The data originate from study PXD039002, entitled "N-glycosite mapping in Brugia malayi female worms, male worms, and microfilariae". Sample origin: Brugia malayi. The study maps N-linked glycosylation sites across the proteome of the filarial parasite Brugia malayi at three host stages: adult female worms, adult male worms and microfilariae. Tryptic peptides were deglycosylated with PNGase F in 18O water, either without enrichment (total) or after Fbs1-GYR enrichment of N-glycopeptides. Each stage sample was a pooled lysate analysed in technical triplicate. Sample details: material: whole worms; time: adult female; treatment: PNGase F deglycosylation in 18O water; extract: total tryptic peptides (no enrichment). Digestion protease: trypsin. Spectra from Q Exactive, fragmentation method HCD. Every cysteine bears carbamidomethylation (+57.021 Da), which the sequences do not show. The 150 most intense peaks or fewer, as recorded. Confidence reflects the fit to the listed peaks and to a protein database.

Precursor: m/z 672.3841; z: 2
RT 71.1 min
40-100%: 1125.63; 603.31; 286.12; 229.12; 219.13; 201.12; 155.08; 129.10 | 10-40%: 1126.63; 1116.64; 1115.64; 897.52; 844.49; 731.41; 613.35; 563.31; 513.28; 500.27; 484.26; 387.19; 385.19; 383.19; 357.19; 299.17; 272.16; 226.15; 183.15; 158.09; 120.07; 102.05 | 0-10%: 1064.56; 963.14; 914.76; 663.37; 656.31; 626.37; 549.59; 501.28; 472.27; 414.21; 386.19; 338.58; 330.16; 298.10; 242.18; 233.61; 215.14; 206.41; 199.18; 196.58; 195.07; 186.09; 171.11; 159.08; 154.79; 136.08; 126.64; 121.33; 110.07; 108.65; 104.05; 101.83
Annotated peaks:
* 120.07 = y1
* 219.13 = y2
* 603.31 = y6
* 731.41 = y7
* 844.49 = y8
* 1115.64 = y11
* 229.12 = b2
* 330.16 = b3
* 387.19 = b4
* 500.27 = b5
* 613.35 = b6
* 1125.63 = b11
* 563.31 = b11²⁺
* 102.05 = y1-H2O
* 201.12 = a2
* 472.27 = a5
* 663.37 = p-H2O²⁺
* 155.08 = internal PG
* 159.08 = internal TG
* 171.11 = internal GI
* 226.15 = internal KP
* 242.18 = internal LK
* 272.16 = internal TGI
* 286.12 = internal PGM
* 385.19 = internal PGMV
* 414.21 = internal KPGM
* 484.26 = internal PGMVV
* 104.05 = imm M
* 386.19 = internal PGMV isotope
* 1116.64 = y11 isotope
* 1126.63 = b11 isotope
Best candidate: VETGILKPGMVVT
P(correct): 0.99
Other possibilities: none in contention
Molecular formula: C60H106N14O18S
Calculated monoisotopic mass: 1342.7530 Da
Precursor error: +0.5 ppm
Cleavages seen: 8 of 12
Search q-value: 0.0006
Protein: Elongation factor 1-alpha (Bm5195, A0A1I9G191)
Protein positions: 267-279
Species: Brugia malayi